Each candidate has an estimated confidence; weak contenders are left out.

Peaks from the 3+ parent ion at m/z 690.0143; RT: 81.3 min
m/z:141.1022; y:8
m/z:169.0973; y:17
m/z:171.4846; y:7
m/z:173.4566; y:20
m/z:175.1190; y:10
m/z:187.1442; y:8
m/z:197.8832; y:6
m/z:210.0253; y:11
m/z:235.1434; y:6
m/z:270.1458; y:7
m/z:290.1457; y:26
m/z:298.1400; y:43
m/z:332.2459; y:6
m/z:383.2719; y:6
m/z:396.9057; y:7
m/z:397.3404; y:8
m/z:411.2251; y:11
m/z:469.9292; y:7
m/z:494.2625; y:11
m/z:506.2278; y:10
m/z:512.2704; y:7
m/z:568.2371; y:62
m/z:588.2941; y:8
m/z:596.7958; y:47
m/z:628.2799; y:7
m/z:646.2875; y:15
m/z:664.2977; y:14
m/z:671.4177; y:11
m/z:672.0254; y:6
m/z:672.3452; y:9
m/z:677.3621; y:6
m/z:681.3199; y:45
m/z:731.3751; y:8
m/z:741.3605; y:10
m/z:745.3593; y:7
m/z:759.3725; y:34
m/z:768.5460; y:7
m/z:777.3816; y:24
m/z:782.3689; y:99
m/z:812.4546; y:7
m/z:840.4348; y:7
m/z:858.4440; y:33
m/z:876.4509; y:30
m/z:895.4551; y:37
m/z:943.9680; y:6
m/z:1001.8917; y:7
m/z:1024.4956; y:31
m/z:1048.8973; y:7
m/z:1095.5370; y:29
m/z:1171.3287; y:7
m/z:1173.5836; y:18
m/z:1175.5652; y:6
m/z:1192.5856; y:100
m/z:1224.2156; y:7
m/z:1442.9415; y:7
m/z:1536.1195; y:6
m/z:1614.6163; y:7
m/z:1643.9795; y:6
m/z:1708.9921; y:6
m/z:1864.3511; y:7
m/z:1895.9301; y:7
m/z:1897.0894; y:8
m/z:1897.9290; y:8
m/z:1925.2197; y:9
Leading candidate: TASM[Oxidation]VGTIVPAEITIYDDR (99%)
Mods: oxidation on M4; Formula: C89H146N22O32S; Calculated monoisotopic mass: 2067.0194 Da; Explained intensity: 72%; Bond coverage: 13 of 18; Protein's organism: Dehalococcoides mccartyi; Neutral mass: 2067.021 Da; Residues the ladder does not order: T1-A2, S3-V5, G6-T7, Y16-D17
Assigned peaks: 141.1022 (int(PA-CO)), 169.0973 (int(PA)), 175.1190 (y1), 290.1457 (y2), 298.1400 (int(PAE)), 411.2251 (int(PAEI)), 506.2278 (b5), 512.2704 (int(PAEIT)), 568.2371 (y4), 596.7958 (y10++), 646.2875 (b7-H2O), 664.2977 (b7), 681.3199 (y5), 759.3725 (b8-H2O), 777.3816 (b8), 782.3689 (y6), 812.4546 (b9-CH4SO), 858.4440 (b9-H2O), 876.4509 (b9), 895.4551 (y7), 1024.4956 (y8), 1095.5370 (y9), 1173.5836 (b12), 1175.5652 (y10-NH3), 1192.5856 (y10), 1895.9301 (y17)

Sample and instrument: Sample from Dehalococcoides mccartyi CBDB1. Sample conditions: strain: CBDB1; material: cells; medium: carbonate-buffered synthetic medium with acetate, hydrogen and 1,2,3-trichlorobenzene. Proteins were cut into peptides with trypsin.